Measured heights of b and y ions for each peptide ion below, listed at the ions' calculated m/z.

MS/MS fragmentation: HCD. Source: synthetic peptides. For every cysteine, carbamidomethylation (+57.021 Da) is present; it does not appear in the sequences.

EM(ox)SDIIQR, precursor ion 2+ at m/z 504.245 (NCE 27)
175.119 240 y1
277.085 120 b2
303.178 579 y2
364.117 10 b3
366.206 10 y6^2
416.262 879 y3
439.724 70 y7^2
479.144 20 b4
529.346 390 y4
592.228 20 b5
644.373 280 y5
731.405 999 y6
878.440 10 y7

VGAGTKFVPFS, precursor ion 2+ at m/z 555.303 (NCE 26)
106.050 100 y1
157.097 150 b2
228.134 70 b3
253.118 70 y2
285.156 20 b4
350.171 909 y3
380.721 40 b8^2
386.203 20 b5
429.248 480 b9^2
449.239 20 y4
502.782 90 b10^2
514.298 30 b6
661.367 140 b7
724.403 30 y6
760.435 999 b8
825.451 30 y7
857.488 20 b9
882.472 100 y8
953.509 90 y9
1004.556 100 b10
1010.531 150 y10

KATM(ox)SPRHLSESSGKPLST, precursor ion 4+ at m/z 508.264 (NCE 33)
120.066 857 y1
200.139 71 b2
207.098 440 y2
301.187 36 b3
309.161 59 b8^3
320.182 36 y3
345.195 36 y7^2
346.855 48 b9^3
375.866 416 b10^3
394.708 71 b7^2
414.882 36 y12^3
417.234 821 y4
418.880 274 b11^3
447.891 167 b12^3
448.222 178 b4
463.237 999 b8^2
519.779 416 b9^2
535.254 36 b5
538.607 48 b15^3
545.329 71 y5
563.295 440 b10^2
570.958 107 b16^3
577.289 48 y16^3
602.351 488 y6
608.653 178 b17^3
610.972 59 y17^3
627.817 523 b11^2
634.651 48 y18^3
637.663 83 b18^3
671.333 167 b12^2
689.383 523 y7
714.849 48 b13^2
743.359 285 b14^2
776.415 476 y8
788.408 59 b7
791.913 71 y15^2
807.407 250 b15^2
905.457 119 y9
992.490 48 y10

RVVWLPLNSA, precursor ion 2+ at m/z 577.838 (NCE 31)
177.087 180 y2
291.130 100 y3
327.708 30 b5^2
355.245 60 b3
376.234 80 b6^2
489.798 10 b8^2
501.267 210 y5
533.314 50 b9^2
541.325 150 b4
614.351 30 y6
654.409 999 b5
751.461 10 b6
864.545 360 b7
978.588 200 b8

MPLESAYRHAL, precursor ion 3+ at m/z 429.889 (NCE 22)
132.102 20 y1
203.139 10 y2
409.219 20 y7^2
473.741 40 y8^2
530.283 160 y9^2
543.263 20 b9^2
578.809 999 y10^2
659.362 10 y5
817.432 30 y7
946.474 30 y8